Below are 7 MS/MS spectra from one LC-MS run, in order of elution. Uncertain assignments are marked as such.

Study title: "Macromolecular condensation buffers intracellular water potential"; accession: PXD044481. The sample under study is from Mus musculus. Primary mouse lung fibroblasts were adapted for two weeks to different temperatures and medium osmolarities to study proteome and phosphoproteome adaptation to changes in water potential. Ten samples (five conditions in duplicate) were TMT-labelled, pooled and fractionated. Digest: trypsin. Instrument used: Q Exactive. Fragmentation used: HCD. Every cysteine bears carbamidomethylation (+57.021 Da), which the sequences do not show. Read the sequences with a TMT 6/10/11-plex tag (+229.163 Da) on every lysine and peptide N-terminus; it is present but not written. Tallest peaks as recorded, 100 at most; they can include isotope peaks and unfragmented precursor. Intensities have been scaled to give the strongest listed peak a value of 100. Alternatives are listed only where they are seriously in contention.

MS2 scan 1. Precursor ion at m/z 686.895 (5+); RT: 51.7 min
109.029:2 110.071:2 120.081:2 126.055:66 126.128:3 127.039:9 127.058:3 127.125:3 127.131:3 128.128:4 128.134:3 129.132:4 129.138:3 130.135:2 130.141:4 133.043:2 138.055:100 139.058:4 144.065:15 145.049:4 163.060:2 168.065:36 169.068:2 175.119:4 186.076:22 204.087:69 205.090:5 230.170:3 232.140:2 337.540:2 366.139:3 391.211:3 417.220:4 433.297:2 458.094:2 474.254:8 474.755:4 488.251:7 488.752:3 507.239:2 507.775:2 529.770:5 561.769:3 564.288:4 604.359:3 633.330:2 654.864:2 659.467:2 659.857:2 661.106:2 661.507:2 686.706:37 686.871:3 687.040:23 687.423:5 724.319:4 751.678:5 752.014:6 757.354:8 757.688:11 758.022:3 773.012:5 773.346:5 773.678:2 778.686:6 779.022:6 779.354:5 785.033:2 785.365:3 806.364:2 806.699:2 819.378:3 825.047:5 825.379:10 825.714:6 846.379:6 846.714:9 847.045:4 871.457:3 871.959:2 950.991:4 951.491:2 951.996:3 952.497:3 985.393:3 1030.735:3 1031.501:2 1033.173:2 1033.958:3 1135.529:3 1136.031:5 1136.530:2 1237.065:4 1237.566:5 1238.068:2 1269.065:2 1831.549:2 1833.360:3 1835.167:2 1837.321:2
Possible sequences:
#1 RHEEGHM[Oxidation]LN[Glycan:HexNAc3Hex3]CTCFGQGR isolated at M+1 (prob. 0.90)
Monoisotopic mass: 3428.4381 Da
Protein match: Fibronectin (Fn1, P11276)
Interpreted peaks: 175.119 is y1 +R | 232.140 is y2 +G | 417.220 is y4 +GQ | 564.288 is y5 +F | 724.319 is y6 +C | 985.393 is y8 +CT | 391.211 is b4 2+ | 488.251 is b6 2+ +GH | 561.769 is b7 2+ +M[Oxidation] | 138.055 is HexNAc fragment oxonium | 144.065 is HexNAc fragment oxonium | 168.065 is HexNAc-2H2O oxonium | 186.076 is HexNAc-H2O oxonium | 204.087 is HexNAc oxonium | 366.139 is HexHexNAc oxonium | 778.686 is Y0 3+ | 846.379 is Y1 3+ | 1269.065 is Y1 2+ | 110.071 is imm H | 120.081 is imm F | 133.043 is imm C(cam) | 230.170 is whole tag | 126.128 is reporter ion | 127.125 is reporter ion | 127.131 is reporter ion | 128.128 is reporter ion | 128.134 is reporter ion | 129.132 is reporter ion | 129.138 is reporter ion | 130.135 is reporter ion | 130.141 is reporter ion | 139.058 is HexNAc fragment oxonium isotope | 169.068 is HexNAc-2H2O oxonium isotope | 205.090 is HexNAc oxonium isotope | 488.752 is b6 2+ isotope | 779.022 is Y0 3+ isotope | 779.354 is Y0 3+ 2nd isotope | 846.714 is Y1 3+ isotope | 847.045 is Y1 3+ 2nd isotope

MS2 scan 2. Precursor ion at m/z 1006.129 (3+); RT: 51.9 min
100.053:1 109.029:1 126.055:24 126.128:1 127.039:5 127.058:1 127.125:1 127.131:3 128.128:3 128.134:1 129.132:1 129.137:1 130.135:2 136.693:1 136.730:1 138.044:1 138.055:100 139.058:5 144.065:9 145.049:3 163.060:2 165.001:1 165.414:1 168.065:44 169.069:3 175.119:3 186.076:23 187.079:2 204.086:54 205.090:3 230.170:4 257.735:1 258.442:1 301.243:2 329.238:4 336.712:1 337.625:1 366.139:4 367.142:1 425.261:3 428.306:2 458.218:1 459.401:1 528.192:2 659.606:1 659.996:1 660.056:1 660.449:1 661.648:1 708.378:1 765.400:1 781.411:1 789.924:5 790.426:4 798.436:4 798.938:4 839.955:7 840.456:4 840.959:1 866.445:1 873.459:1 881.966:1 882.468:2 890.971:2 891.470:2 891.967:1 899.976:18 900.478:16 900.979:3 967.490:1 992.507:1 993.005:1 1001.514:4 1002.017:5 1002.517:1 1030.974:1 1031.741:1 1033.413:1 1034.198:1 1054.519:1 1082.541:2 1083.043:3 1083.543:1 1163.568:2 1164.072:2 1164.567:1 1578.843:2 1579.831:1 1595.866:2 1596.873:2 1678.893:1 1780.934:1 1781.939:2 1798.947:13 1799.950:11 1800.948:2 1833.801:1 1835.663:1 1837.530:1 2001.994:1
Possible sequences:
#1 VVN[Glycan:HexNAc3Hex5]STTGPGEHLR isolated at M+1 (prob. 0.90)
Monoisotopic mass: 3014.3652 Da
Protein match: Thrombospondin-1 (Thbs1, P35441)
Interpreted peaks: 175.119 is y1 +R | 425.261 is y3 +HL | 708.378 is y6 +PGE | 765.400 is y7 +G | 329.238 is b1 +V | 428.306 is b2 +V | 301.243 is a1 | 138.055 is HexNAc fragment oxonium | 144.065 is HexNAc fragment oxonium | 168.065 is HexNAc-2H2O oxonium | 186.076 is HexNAc-H2O oxonium | 204.086 is HexNAc oxonium | 366.139 is HexHexNAc oxonium | 528.192 is Hex2HexNAc oxonium | 798.436 is Y0 2+ | 899.976 is Y1 2+ | 1001.514 is Y2 2+ | 1082.541 is Y3 2+ | 1163.568 is Y4 2+ | 1595.866 is Y0 | 1798.947 is Y1 | 230.170 is whole tag | 126.128 is reporter ion | 127.125 is reporter ion | 127.131 is reporter ion | 128.128 is reporter ion | 128.134 is reporter ion | 129.132 is reporter ion | 129.137 is reporter ion | 130.135 is reporter ion | 139.058 is HexNAc fragment oxonium isotope | 169.069 is HexNAc-2H2O oxonium isotope | 187.079 is HexNAc-H2O oxonium isotope | 205.090 is HexNAc oxonium isotope | 367.142 is HexHexNAc oxonium isotope | 798.938 is Y0 2+ isotope | 900.478 is Y1 2+ isotope | 900.979 is Y1 2+ 2nd isotope | 1002.017 is Y2 2+ isotope | 1002.517 is Y2 2+ 2nd isotope | 1083.043 is Y3 2+ isotope | 1083.543 is Y3 2+ 2nd isotope | 1164.072 is Y4 2+ isotope | 1164.567 is Y4 2+ 2nd isotope | 1596.873 is Y0 isotope | 1799.950 is Y1 isotope | 1800.948 is Y1 2nd isotope

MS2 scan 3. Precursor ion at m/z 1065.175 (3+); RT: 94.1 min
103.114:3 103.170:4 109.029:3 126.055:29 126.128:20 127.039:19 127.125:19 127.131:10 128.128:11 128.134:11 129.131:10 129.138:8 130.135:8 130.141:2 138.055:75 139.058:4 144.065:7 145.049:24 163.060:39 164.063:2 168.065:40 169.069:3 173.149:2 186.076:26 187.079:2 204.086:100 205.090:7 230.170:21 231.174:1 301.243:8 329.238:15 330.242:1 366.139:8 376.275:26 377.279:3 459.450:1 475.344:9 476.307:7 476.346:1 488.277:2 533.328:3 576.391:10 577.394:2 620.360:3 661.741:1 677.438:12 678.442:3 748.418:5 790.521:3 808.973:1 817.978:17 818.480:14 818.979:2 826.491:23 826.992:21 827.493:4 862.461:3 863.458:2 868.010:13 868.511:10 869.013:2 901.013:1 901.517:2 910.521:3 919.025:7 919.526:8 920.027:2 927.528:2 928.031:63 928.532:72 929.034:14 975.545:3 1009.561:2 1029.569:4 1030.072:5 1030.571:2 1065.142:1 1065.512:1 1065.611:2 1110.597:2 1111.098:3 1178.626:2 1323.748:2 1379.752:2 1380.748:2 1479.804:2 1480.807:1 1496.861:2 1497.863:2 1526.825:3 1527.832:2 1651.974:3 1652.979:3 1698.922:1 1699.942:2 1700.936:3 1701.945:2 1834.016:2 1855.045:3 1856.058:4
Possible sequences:
#1 VFGSQN[Glycan:HexNAc2Hex7]LTTVK isolated at M+1 (prob. 0.90)
Monoisotopic mass: 3191.4996 Da
Protein match: Hypoxia up-regulated protein 1 (Hyou1, Q9JKR6)
Interpreted peaks: 376.275 is y1 +K | 475.344 is y2 +V | 576.391 is y3 +T | 677.438 is y4 +T | 790.521 is y5 +L | 1323.748 is y10 | 329.238 is b1 +V | 476.307 is b2 +F | 533.328 is b3 +G | 620.360 is b4 +S | 748.418 is b5 +Q | 862.461 is b6 +N | 975.545 is b7 +L | 301.243 is a1 | 138.055 is HexNAc fragment oxonium | 144.065 is HexNAc fragment oxonium | 168.065 is HexNAc-2H2O oxonium | 186.076 is HexNAc-H2O oxonium | 204.086 is HexNAc oxonium | 366.139 is HexHexNAc oxonium | 826.491 is Y0 2+ | 928.031 is Y1 2+ | 1029.569 is Y2 2+ | 1110.597 is Y3 2+ | 1651.974 is Y0 | 1855.045 is Y1 | 230.170 is whole tag | 126.128 is reporter ion | 127.125 is reporter ion | 127.131 is reporter ion | 128.128 is reporter ion | 128.134 is reporter ion | 129.131 is reporter ion | 129.138 is reporter ion | 130.135 is reporter ion | 130.141 is reporter ion | 139.058 is HexNAc fragment oxonium isotope | 169.069 is HexNAc-2H2O oxonium isotope | 187.079 is HexNAc-H2O oxonium isotope | 205.090 is HexNAc oxonium isotope | 231.174 is whole tag isotope | 330.242 is b1 isotope | 377.279 is y1 isotope | 476.346 is y2 isotope | 577.394 is y3 isotope | 678.442 is y4 isotope | 826.992 is Y0 2+ isotope | 827.493 is Y0 2+ 2nd isotope | 863.458 is b6 isotope | 928.532 is Y1 2+ isotope | 929.034 is Y1 2+ 2nd isotope | 1030.072 is Y2 2+ isotope | 1030.571 is Y2 2+ 2nd isotope | 1111.098 is Y3 2+ isotope | 1652.979 is Y0 isotope | 1856.058 is Y1 isotope

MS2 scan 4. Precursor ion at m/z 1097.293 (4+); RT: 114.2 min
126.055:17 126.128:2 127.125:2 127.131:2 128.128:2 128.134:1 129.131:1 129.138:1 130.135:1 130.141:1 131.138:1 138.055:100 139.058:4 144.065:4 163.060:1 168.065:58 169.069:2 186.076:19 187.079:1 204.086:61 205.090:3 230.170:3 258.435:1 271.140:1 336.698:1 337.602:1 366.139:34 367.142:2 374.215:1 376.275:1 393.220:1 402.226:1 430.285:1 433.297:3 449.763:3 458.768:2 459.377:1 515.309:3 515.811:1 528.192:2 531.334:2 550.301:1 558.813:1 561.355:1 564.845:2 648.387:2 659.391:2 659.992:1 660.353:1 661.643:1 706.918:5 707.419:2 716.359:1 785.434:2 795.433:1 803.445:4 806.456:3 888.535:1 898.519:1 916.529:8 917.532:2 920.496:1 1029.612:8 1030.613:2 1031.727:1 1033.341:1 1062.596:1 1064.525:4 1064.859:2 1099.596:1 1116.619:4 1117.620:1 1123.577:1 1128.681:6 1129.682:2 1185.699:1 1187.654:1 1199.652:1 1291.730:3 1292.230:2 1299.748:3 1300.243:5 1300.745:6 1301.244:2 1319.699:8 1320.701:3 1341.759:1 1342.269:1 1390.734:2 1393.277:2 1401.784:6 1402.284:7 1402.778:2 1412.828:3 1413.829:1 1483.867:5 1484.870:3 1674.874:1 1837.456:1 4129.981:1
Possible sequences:
#1 SLTQGSLIVGNLAPVN[Glycan:HexNAc4Hex6]GTSQGK isolated at M+2 (prob. 0.90)
Monoisotopic mass: 4383.1091 Da
Protein match: Basement membrane-specific heparan sulfate proteoglycan core protein (Hspg2, Q05793)
Interpreted peaks: 376.275 is y1 +K | 433.297 is y2 +G | 561.355 is y3 +Q | 648.387 is y4 +S | 806.456 is y6 +GT | 920.496 is y7 +N | 1116.619 is y9 +PV | 558.813 is y9 2+ | 1187.654 is y10 +A | 430.285 is b2 +SL | 531.334 is b3 +T | 659.391 is b4 +Q | 803.445 is b6 +GS | 916.529 is b7 +L | 1029.612 is b8 +I | 1128.681 is b9 +V | 1185.699 is b10 +G | 1299.748 is b11 +N | 1412.828 is b12 +L | 1483.867 is b13 +A | 1099.596 is y9-NH3 | 550.301 is y9-NH3 2+ | 785.434 is b6-H2O | 888.535 is a7 | 138.055 is HexNAc fragment oxonium | 144.065 is HexNAc fragment oxonium | 168.065 is HexNAc-2H2O oxonium | 186.076 is HexNAc-H2O oxonium | 204.086 is HexNAc oxonium | 366.139 is HexHexNAc oxonium | 528.192 is Hex2HexNAc oxonium | 1300.243 is Y0 2+ | 1401.784 is Y1 2+ | 271.140 is internal VGN | 230.170 is whole tag | 126.128 is reporter ion | 127.125 is reporter ion | 127.131 is reporter ion | 128.128 is reporter ion | 128.134 is reporter ion | 129.131 is reporter ion | 129.138 is reporter ion | 130.135 is reporter ion | 130.141 is reporter ion | 131.138 is reporter ion | 139.058 is HexNAc fragment oxonium isotope | 169.069 is HexNAc-2H2O oxonium isotope | 187.079 is HexNAc-H2O oxonium isotope | 205.090 is HexNAc oxonium isotope | 367.142 is HexHexNAc oxonium isotope | 917.532 is b7 isotope | 1030.613 is b8 isotope | 1117.620 is y9 isotope | 1129.682 is b9 isotope | 1300.745 is Y0 2+ isotope | 1301.244 is Y0 2+ 2nd isotope | 1402.284 is Y1 2+ isotope | 1402.778 is Y1 2+ 2nd isotope | 1413.829 is b12 isotope | 1484.870 is b13 isotope

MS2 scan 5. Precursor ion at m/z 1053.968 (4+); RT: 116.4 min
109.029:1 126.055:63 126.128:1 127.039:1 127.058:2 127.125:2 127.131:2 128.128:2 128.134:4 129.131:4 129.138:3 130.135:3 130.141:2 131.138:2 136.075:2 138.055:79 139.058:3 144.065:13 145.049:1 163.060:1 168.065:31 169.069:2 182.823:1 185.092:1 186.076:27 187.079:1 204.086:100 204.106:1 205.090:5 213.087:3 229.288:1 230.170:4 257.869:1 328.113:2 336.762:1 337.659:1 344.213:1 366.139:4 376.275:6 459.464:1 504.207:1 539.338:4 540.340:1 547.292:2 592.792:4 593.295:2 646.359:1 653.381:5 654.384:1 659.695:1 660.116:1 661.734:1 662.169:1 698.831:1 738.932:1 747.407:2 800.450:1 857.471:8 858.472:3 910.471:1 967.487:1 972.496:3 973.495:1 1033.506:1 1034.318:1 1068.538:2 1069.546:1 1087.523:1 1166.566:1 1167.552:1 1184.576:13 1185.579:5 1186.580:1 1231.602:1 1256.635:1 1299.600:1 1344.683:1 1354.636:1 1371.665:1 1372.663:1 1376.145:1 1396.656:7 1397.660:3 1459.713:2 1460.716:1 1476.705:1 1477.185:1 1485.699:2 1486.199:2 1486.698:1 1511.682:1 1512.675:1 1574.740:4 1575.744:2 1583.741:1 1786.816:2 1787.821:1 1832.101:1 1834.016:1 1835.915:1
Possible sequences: unidentified

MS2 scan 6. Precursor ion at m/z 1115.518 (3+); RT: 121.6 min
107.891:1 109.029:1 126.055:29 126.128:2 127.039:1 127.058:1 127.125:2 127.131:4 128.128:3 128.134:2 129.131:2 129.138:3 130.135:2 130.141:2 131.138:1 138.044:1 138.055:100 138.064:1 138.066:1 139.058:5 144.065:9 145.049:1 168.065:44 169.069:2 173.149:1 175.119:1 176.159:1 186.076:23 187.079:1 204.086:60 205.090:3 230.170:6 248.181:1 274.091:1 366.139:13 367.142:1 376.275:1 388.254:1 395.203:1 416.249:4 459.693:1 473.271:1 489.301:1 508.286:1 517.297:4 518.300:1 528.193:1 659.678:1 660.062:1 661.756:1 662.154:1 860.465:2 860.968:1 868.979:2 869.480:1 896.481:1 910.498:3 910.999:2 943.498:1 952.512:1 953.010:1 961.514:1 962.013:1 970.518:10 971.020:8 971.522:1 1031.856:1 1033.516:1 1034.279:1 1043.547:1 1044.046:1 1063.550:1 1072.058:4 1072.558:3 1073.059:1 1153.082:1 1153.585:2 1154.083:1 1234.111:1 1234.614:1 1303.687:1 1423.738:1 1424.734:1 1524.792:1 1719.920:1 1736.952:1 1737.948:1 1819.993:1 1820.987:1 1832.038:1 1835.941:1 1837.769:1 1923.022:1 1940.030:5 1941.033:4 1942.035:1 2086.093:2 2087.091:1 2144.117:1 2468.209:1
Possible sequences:
#1 WTPLN[Glycan:HexNAc4Hex4Fuc1]SSTIIGYR isolated at M+1 (prob. 0.90)
Monoisotopic mass: 3342.5327 Da
Protein match: Fibronectin (Fn1, P11276)
Interpreted peaks: 175.119 is y1 +R | 416.249 is b1 +W | 517.297 is b2 +T | 910.498 is b6-H2O | 388.254 is a1 | 138.055 is HexNAc fragment oxonium | 144.065 is HexNAc fragment oxonium | 168.065 is HexNAc-2H2O oxonium | 186.076 is HexNAc-H2O oxonium | 204.086 is HexNAc oxonium | 366.139 is HexHexNAc oxonium | 868.979 is Y0 2+ | 970.518 is Y1 2+ | 1072.058 is Y2 2+ | 1153.082 is Y3 2+ | 1736.952 is Y0 | 1940.030 is Y1 | 2086.093 is Y1+Fuc | 230.170 is whole tag | 126.128 is reporter ion | 127.125 is reporter ion | 127.131 is reporter ion | 128.128 is reporter ion | 128.134 is reporter ion | 129.131 is reporter ion | 129.138 is reporter ion | 130.135 is reporter ion | 130.141 is reporter ion | 131.138 is reporter ion | 139.058 is HexNAc fragment oxonium isotope | 169.069 is HexNAc-2H2O oxonium isotope | 187.079 is HexNAc-H2O oxonium isotope | 205.090 is HexNAc oxonium isotope | 367.142 is HexHexNAc oxonium isotope | 518.300 is b2 isotope | 869.480 is Y0 2+ isotope | 971.020 is Y1 2+ isotope | 971.522 is Y1 2+ 2nd isotope | 1072.558 is Y2 2+ isotope | 1073.059 is Y2 2+ 2nd isotope | 1153.585 is Y3 2+ isotope | 1154.083 is Y3 2+ 2nd isotope | 1737.948 is Y0 isotope | 1941.033 is Y1 isotope | 1942.035 is Y1 2nd isotope | 2087.091 is Y1+Fuc isotope

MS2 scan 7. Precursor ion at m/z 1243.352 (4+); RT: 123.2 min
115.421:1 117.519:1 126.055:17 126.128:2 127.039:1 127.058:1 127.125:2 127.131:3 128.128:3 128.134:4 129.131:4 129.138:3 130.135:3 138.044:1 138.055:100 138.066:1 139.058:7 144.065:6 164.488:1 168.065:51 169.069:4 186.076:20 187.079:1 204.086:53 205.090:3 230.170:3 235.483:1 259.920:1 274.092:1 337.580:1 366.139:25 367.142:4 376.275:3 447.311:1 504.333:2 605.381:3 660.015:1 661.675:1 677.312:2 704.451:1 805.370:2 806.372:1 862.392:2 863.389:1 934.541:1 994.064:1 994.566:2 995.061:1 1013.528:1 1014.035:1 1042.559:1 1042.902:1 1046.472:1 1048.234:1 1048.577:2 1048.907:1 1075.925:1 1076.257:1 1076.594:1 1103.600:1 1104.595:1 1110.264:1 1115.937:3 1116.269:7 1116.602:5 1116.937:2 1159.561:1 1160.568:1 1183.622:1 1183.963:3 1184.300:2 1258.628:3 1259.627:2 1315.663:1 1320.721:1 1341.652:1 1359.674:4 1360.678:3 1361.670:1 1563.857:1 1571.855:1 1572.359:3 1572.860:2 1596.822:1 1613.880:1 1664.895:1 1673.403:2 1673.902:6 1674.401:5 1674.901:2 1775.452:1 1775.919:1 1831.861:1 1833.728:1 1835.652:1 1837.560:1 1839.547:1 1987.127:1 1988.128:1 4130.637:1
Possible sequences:
#1 GTCEQGPSIVTPPKDIWN[Glycan:HexNAc5Hex5]VTGAK isolated at M+2 (prob. 0.90)
Monoisotopic mass: 4967.3711 Da
Protein match: Insulin-like growth factor-binding protein 7 (Igfbp7, Q61581)
Interpreted peaks: 376.275 is y1 +K | 504.333 is y3 +GA | 605.381 is y4 +T | 704.451 is y5 +V | 677.312 is b4 | 805.370 is b5 +Q | 862.392 is b6 +G | 1046.472 is b8 +PS | 1159.561 is b9 +I | 1258.628 is b10 +V | 1359.674 is b11 +T | 1013.528 is b15 2+ | 138.055 is HexNAc fragment oxonium | 144.065 is HexNAc fragment oxonium | 168.065 is HexNAc-2H2O oxonium | 186.076 is HexNAc-H2O oxonium | 204.086 is HexNAc oxonium | 366.139 is HexHexNAc oxonium | 1115.937 is Y1 3+ | 1571.855 is Y0 2+ | 1673.403 is Y1 2+ | 230.170 is whole tag | 126.128 is reporter ion | 127.125 is reporter ion | 127.131 is reporter ion | 128.128 is reporter ion | 128.134 is reporter ion | 129.131 is reporter ion | 129.138 is reporter ion | 130.135 is reporter ion | 139.058 is HexNAc fragment oxonium isotope | 169.069 is HexNAc-2H2O oxonium isotope | 187.079 is HexNAc-H2O oxonium isotope | 205.090 is HexNAc oxonium isotope | 367.142 is HexHexNAc oxonium isotope | 806.372 is b5 isotope | 863.389 is b6 isotope | 1014.035 is b15 2+ isotope | 1116.269 is Y1 3+ isotope | 1116.602 is Y1 3+ 2nd isotope | 1116.937 is Y1 3+ 3rd isotope | 1160.568 is b9 isotope | 1259.627 is b10 isotope | 1360.678 is b11 isotope | 1361.670 is b11 2nd isotope | 1572.359 is Y0 2+ isotope | 1572.860 is Y0 2+ 2nd isotope | 1673.902 is Y1 2+ isotope | 1674.401 is Y1 2+ 2nd isotope | 1674.901 is Y1 2+ 3rd isotope